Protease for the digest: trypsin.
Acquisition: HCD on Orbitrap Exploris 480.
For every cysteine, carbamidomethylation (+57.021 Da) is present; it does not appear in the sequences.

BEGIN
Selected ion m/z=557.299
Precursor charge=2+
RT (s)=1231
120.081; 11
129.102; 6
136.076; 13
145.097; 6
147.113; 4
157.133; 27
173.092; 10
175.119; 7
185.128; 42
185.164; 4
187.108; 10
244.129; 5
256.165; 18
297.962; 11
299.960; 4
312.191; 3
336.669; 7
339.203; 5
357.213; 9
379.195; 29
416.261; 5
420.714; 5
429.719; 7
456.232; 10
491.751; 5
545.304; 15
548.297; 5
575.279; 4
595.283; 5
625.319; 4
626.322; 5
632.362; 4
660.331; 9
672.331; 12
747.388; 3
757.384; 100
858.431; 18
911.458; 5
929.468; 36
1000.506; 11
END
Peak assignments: 175.119 (y1 +R), 416.261 (y4 +AVA), 545.304 (y5 +E), 660.331 (y6 +D), 757.384 (y7 +P), 379.195 (y7^2), 858.431 (y8 +T), 429.719 (y8^2), 929.468 (y9 +A), 1000.506 (y10 +A), 185.128 (b2 +LA), 256.165 (b3 +A), 357.213 (b4 +T), 420.714 (y8-H2O^2), 911.458 (y9-H2O), 456.232 (y9-H2O^2), 491.751 (y10-H2O^2), 339.203 (b4-H2O), 157.133 (a2), 548.297 (precursor-H2O^2), 145.097 (internal AT-CO), 173.092 (internal AT), 244.129 (internal AAT)
Call: LAATPDEAVAR
Estimated confidence: secure
PTMs: none
Chemical formula: C47H80N14O17
Theoretical neutral mass: 1112.5826 Da
Matched intensity: 78%
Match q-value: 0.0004
Organism: Streptomyces albidoflavus